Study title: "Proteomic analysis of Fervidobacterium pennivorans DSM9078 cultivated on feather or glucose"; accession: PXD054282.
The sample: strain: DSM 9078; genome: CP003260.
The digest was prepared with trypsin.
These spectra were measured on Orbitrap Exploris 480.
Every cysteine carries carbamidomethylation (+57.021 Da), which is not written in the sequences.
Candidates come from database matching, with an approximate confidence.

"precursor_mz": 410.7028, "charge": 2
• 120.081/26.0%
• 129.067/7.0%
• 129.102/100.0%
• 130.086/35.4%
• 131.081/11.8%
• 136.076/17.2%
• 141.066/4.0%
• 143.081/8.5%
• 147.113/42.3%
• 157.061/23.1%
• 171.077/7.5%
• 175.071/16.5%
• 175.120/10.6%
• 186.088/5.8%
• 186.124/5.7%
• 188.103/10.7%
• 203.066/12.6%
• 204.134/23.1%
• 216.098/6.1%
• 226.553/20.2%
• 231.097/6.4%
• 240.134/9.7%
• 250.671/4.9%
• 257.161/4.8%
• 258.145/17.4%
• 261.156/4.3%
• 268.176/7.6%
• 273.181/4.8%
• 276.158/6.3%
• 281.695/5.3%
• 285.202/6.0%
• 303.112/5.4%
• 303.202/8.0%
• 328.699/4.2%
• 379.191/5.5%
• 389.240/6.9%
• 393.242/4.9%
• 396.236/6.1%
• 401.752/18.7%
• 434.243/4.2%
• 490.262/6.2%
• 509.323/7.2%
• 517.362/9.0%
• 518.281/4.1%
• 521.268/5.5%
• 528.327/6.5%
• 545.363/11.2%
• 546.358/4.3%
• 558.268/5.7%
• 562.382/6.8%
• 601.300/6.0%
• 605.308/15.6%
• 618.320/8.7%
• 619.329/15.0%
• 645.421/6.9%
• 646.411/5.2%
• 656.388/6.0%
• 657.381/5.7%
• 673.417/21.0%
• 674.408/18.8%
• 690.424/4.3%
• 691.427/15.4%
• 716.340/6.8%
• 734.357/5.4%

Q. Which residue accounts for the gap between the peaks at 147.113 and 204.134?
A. Spacing 57.021 -> glycine (G), residue mass 57.021.

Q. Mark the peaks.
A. 129.10 is y_1-H2O | 130.09 is y_1-NH3 | 147.11 is y_1 | 186.12 is y_2-H2O | 188.10 is a_2 | 204.13 is y_2 | 216.10 is b_2 | 303.20 is y_3 | 434.24 is y_4 | 605.31 is y_6

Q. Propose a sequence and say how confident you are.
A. NTGNMVGK
Reliability: 0.99

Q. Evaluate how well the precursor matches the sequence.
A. The theoretical m/z is 410.7027, which gives an error of +0.2 ppm.

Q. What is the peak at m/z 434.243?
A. m/z 434.243 is identified as y_4, representing the last 4 residues (MVGK), charge 1+.

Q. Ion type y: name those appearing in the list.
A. y1, y2, y3, y4 and y6.

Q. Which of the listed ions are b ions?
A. b2.